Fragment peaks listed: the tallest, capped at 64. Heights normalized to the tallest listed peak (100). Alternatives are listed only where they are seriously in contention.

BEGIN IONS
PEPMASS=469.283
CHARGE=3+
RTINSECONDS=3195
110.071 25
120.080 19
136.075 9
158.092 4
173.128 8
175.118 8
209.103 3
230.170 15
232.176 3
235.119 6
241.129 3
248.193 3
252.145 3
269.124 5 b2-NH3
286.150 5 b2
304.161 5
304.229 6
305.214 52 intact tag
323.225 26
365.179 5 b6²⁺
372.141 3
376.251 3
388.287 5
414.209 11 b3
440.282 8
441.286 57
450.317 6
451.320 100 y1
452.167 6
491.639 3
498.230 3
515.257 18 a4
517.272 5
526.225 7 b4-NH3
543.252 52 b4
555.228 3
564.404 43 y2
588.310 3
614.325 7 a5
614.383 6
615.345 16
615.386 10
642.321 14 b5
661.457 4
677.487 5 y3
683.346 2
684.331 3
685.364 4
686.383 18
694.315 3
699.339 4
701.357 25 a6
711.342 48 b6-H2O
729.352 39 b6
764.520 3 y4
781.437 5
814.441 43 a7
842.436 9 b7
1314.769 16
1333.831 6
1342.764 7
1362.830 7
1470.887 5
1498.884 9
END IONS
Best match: REQEVSILK[TMTpro] (prob. 99%)
Modified residues: a TMTpro tag on K9; Elemental formula: C55[13C]7H109N15[15N]2O19; Explained intensity: 57%; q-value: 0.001; Order taken from the database: R1-E2

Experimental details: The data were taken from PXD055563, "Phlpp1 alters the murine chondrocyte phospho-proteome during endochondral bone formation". Material from Mus musculus was analysed. Recorded for this sample: material: chondrocytes; extract: total protein (unenriched); fraction: 07. The protein sample was treated with trypsin for digestion. The data come from Orbitrap Fusion Lumos.